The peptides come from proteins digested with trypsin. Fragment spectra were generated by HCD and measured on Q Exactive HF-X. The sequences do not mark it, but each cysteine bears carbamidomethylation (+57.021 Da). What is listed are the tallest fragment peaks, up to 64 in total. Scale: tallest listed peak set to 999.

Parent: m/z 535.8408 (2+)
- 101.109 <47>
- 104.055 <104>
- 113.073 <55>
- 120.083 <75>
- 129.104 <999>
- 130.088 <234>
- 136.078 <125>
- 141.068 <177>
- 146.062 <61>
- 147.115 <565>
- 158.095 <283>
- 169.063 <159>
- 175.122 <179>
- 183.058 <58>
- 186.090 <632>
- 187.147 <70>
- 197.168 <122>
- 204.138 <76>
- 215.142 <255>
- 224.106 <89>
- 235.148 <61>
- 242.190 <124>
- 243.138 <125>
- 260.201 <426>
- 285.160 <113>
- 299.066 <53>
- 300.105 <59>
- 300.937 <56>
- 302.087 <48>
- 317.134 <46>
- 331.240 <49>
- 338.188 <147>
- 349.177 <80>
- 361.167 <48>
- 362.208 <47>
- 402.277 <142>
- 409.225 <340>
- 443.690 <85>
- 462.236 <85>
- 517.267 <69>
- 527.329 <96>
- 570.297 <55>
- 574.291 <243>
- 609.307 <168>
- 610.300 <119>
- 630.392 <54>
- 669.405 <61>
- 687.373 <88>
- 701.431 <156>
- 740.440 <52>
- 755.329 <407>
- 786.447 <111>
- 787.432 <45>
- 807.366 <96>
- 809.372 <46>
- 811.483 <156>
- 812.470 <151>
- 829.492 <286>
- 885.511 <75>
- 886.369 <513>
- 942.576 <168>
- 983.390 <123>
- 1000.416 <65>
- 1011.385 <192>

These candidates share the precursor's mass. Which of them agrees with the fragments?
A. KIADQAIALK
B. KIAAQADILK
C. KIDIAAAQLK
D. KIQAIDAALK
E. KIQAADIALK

KIQAIDAALK, option D.

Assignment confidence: 99%
Peak labels: 147.115 y1 | 260.201 y2 | 331.240 y3 | 402.277 y4 | 630.392 y6 | 701.431 y7 | 829.492 y8 | 942.576 y9 | 242.190 b2 | 669.405 b6 | 740.440 b7 | 811.483 b8 | 129.104 y1-H2O | 130.088 y1-NH3 | 812.470 y8-NH3 | 362.208 b7-NH3^2 | 101.109 a1 | 527.329 precursor-NH3^2